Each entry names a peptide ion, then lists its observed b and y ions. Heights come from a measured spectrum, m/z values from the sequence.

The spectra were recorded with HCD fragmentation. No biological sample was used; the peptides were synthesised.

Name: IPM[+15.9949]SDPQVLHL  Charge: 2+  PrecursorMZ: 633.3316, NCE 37
132.10; 1 (y1)
211.14; 7 (b2)
269.16; 100 (y2)
353.72; 5 (y6(2+))
358.18; 2 (b3)
382.24; 26 (y3)
445.21; 1 (b4)
481.31; 11 (y4)
528.26; 2 (y9(2+))
560.24; 14 (b5)
567.78; 4 (b10(2+))
576.79; 31 (y10(2+))
609.37; 2 (y5)
706.42; 75 (y6)
785.35; 10 (b7)
821.45; 9 (y7)
884.42; 25 (b8)
908.48; 24 (y8)
997.50; 2 (b9)
1055.52; 13 (y9)
1152.57; 1 (y10)

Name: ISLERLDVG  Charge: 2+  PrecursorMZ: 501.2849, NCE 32
175.11; 5 (y2)
201.12; 19 (b2)
414.23; 2 (b7(2+))
559.32; 7 (y5)
599.35; 4 (b5)
688.36; 20 (y6)
801.45; 49 (y7)
827.46; 27 (b7)
888.48; 100 (y8)

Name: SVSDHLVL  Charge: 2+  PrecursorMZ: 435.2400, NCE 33
132.10; 100 (y1)
187.11; 91 (b2)
231.17; 16 (y2)
481.31; 22 (y4)
526.23; 90 (b5)
639.31; 84 (b6)
683.37; 59 (y6)
738.38; 27 (b7)

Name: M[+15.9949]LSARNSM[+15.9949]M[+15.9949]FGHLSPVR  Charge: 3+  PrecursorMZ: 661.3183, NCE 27
175.12; 57 (y1)
261.13; 29 (b2)
354.71; 43 (y6(2+))
371.24; 29 (y3)
383.22; 29 (y7(2+))
456.76; 14 (y8(2+))
458.27; 71 (y4)
530.27; 14 (y9(2+))
535.73; 14 (b9(2+))
571.36; 100 (y5)
706.30; 86 (b12(2+))
708.42; 43 (y6)
762.84; 43 (b13(2+))
765.44; 71 (y7)
806.36; 29 (b14(2+))
817.90; 29 (y14(2+))
861.41; 86 (y15(2+))
904.42; 29 (b16(2+))
912.51; 14 (y8)

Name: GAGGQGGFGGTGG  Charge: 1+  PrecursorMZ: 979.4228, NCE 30
129.07; 5 (b2)
186.09; 26 (b3)
234.11; 18 (y3)
243.11; 83 (b4)
291.13; 21 (y4)
348.15; 32 (y5)
371.17; 28 (b5)
428.19; 26 (b6)
485.21; 35 (b7)
495.22; 67 (y6)
552.24; 45 (y7)
609.26; 100 (y8)
632.28; 52 (b8)
689.30; 25 (b9)
737.32; 14 (y9)
746.32; 21 (b10)
794.34; 22 (y10)
847.37; 22 (b11)
851.36; 31 (y11)
904.39; 16 (b12)

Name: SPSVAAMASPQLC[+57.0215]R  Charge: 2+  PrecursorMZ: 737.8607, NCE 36
175.12; 16 (y1)
185.09; 42 (b2)
272.12; 34 (b3)
442.23; 12 (b5)
448.23; 5 (y3)
513.27; 10 (b6)
576.29; 2 (y4)
644.31; 1 (b7)
673.35; 43 (y5)
760.38; 49 (y6)
831.41; 67 (y7)
962.45; 60 (y8)
1033.49; 79 (y9)
1104.53; 100 (y10)
1203.60; 14 (y11)
1290.63; 19 (y12)

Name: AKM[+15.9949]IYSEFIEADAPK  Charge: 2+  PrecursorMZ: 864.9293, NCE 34
147.11; 26 (y1)
200.14; 87 (b2)
244.17; 100 (y2)
315.20; 48 (y3)
347.17; 40 (b3)
430.23; 24 (y4)
460.26; 9 (b4)
501.27; 31 (y5)
623.32; 5 (b5)
630.31; 28 (y6)
743.39; 11 (y7)
890.46; 23 (y8)
986.47; 4 (b8)
1019.50; 18 (y9)
1106.54; 43 (y10)
1269.60; 45 (y11)
1382.68; 20 (y12)
1414.66; 3 (b12)
1529.72; 4 (y13)

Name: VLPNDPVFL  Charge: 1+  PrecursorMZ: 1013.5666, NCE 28
213.16; 2 (b2)
279.17; 12 (y2)
475.29; 48 (y4)
539.28; 5 (b5)
590.32; 9 (y5)
636.34; 4 (b6)
704.36; 1 (y6)
735.40; 8 (b7)
801.41; 100 (y7)
882.47; 8 (b8)
914.50; 5 (y8)

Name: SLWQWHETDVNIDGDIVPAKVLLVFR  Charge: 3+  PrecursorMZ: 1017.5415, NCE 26
175.12; 11 (y1)
201.12; 4 (b2)
322.19; 4 (y2)
387.20; 5 (b3)
437.80; 2 (y7(2+))
515.26; 8 (b4)
521.84; 40 (y9(2+))
534.34; 3 (y4)
571.38; 13 (y10(2+))
592.26; 2 (b9(2+))
627.92; 6 (y11(2+))
641.80; 3 (b10(2+))
647.42; 8 (y5)
685.43; 2 (y12(2+))
698.82; 11 (b11(2+))
701.34; 5 (b5)
713.94; 5 (y13(2+))
746.49; 7 (y6)
755.36; 8 (b12(2+))
771.46; 2 (y14(2+))
812.87; 4 (b13(2+))
828.00; 3 (y15(2+))
838.40; 6 (b6)
841.38; 3 (b14(2+))
874.59; 6 (y7)
898.90; 20 (b15(2+))
934.55; 4 (y17(2+))
945.62; 3 (y8)
955.44; 2 (b16(2+))
967.44; 7 (b7)
992.07; 3 (y18(2+))
1004.97; 3 (b17(2+))
1042.68; 100 (y9)
1068.49; 3 (b8)
1107.11; 7 (y20(2+))
1141.75; 16 (y10)
1175.64; 21 (y21(2+))
1183.52; 6 (b9)
1254.83; 5 (y11)
1268.68; 6 (y22(2+))
1282.59; 13 (b10)
1396.63; 12 (b11)
1426.88; 3 (y13)
1509.71; 5 (b12)
1541.91; 7 (y14)
1624.74; 3 (b13)
1796.79; 6 (b15)

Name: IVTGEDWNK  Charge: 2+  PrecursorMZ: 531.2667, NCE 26
213.16; 30 (b2)
261.16; 2 (y2)
314.21; 3 (b3)
425.19; 5 (y7(2+))
447.24; 4 (y3)
562.26; 4 (y4)
691.30; 3 (y5)
748.33; 15 (y6)
849.37; 100 (y7)
948.44; 11 (y8)

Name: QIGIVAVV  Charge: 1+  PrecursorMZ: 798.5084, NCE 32
217.15; 9 (y2)
242.15; 46 (b2)
288.19; 3 (y3)
299.17; 100 (b3)
387.26; 2 (y4)
412.26; 62 (b4)
511.32; 31 (b5)
582.36; 38 (b6)
681.43; 13 (b7)